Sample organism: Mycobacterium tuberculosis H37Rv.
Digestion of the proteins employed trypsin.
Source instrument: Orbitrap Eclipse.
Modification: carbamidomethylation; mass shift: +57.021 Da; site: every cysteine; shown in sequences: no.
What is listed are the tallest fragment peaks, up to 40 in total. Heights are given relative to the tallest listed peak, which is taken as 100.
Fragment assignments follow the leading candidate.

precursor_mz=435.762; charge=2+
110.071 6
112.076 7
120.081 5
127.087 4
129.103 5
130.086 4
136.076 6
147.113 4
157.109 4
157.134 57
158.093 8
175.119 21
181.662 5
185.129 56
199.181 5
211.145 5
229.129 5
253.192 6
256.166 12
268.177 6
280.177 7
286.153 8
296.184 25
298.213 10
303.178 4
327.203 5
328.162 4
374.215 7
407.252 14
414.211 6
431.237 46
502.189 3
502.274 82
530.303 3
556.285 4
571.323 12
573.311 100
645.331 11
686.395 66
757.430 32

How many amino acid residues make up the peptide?
Number of residues: 10.

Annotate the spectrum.
175.119 (y1 +R) | 303.178 (y3 +GA) | 374.215 (y4 +A) | 431.237 (y5 +G) | 502.274 (y6 +A) | 573.311 (y7 +A) | 686.395 (y8 +L) | 757.430 (y9 +A) | 185.129 (b2 +LA) | 298.213 (b3 +L) | 157.109 (y1-H2O) | 158.093 (y1-NH3) | 229.129 (y2-NH3) | 286.153 (y3-NH3) | 414.211 (y5-NH3) | 556.285 (y7-NH3) | 157.134 (a2) | 256.166 (internal ALA) | 327.203 (internal ALAA)

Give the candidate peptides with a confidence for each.
* LALAAGAGAR - high